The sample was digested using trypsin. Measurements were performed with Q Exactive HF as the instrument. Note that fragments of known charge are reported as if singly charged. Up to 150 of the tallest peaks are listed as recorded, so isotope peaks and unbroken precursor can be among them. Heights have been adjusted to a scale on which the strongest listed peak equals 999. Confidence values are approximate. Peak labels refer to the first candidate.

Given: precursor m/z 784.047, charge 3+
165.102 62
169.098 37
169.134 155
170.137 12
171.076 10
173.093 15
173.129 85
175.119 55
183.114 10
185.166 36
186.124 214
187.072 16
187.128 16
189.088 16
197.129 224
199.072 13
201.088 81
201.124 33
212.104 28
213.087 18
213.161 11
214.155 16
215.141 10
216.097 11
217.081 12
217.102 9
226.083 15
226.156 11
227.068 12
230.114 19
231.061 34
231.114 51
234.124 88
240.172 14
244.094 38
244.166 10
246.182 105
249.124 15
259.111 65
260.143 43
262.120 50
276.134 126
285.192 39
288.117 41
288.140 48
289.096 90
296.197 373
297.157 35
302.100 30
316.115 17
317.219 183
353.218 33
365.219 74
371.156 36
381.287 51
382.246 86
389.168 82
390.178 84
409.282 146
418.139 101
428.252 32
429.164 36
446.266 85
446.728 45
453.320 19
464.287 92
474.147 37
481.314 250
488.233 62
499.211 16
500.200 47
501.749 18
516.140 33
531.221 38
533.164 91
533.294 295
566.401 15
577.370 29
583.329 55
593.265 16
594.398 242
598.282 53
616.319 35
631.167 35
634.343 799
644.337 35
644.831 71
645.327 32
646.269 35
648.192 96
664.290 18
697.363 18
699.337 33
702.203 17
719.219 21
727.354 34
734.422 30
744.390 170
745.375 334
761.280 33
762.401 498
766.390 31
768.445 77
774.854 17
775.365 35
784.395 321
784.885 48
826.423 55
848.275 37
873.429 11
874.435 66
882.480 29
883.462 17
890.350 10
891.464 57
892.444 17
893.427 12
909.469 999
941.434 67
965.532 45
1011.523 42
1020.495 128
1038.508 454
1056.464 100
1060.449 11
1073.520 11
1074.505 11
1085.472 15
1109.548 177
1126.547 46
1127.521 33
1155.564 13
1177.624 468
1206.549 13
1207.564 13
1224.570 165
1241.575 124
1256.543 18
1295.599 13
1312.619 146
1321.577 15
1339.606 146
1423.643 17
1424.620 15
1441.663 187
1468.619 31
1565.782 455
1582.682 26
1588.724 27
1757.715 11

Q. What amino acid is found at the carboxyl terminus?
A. Lysine, i.e. K.

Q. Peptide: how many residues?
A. 21 residues.

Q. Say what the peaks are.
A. y2 +VK at 246.182, y3 +A at 317.219, y4 +E at 446.266, y5 +S at 533.294, y6 +T at 634.343, y7 +Q at 762.401, y8 +F at 909.469, y9 +E at 1038.508, y10 +A at 1109.548, y11 +D at 1224.570, y12 +D at 1339.606, y14 +NE at 1582.682, b2 +GK at 186.124, b4 +PV at 382.246, b5 +V at 481.314, b6 +I at 594.398, b7 +C[+71.0371] at 768.445, b8 +N at 882.480, b9 +E at 1011.523, b10 +D at 1126.547, b11 +D at 1241.575, b12 +A at 1312.619, b13 +E at 1441.663, b14 +F at 1588.724, y4-H2O at 428.252, y7-H2O at 744.390, y7-NH3 at 745.375, y8-H2O at 891.464, y8-NH3 at 892.444, y8-NH3^2 at 446.728, y9-H2O at 1020.495, y11-H2O at 1206.549, y12-H2O at 1321.577, y19-NH3^2 at 1074.505, b2-NH3 at 169.098, b4-NH3 at 365.219, b4-NH3^2 at 183.114, b5-NH3 at 464.287, b6-NH3 at 577.370, b12-NH3 at 1295.599, b13-H2O at 1423.643, b13-NH3 at 1424.620, a5 at 453.320, a6 at 566.401, internal-PV-CO at 169.134, internal-TS-H2O at 171.076, internal-AE-CO at 173.093, internal-VI-CO at 185.166, internal-DA at 187.072, internal-TS at 189.088, internal-PV at 197.129, internal-SE-H2O at 199.072, internal-AE at 201.088, internal-QT-H2O at 212.104, internal-VI at 213.161, internal-NE-CO at 216.097, internal-SE at 217.081, internal-NE-H2O at 226.083, internal-KP at 226.156, internal-QT at 230.114, internal-DD at 231.061, internal-NE at 244.094, internal-IC[+71.0371]-CO at 260.143, internal-FQ at 276.134, internal-SEA at 288.117, internal-IC[+71.0371] at 288.140, internal-C[+71.0371]N at 289.096, internal-PVV at 296.197, internal-DDA at 302.100, internal-DAE at 316.115, internal-TSEA at 389.168, internal-PVVI at 409.282, internal-C[+71.0371]NE at 418.139, internal-NEDD at 474.147, internal-IC[+71.0371]NE at 531.221, internal-C[+71.0371]NED at 533.164, internal-PVVIC[+71.0371] at 583.329, internal-PV-CO+i at 170.137, b2+i at 187.128

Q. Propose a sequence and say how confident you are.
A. GKPVVIC[+71.0371]NEDDAEFQTSEAVK
Estimated probability: 0.90

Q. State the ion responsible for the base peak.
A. m/z 909.469 corresponds to y8, i.e. the last 8 residues (FQTSEAVK), charge 1+.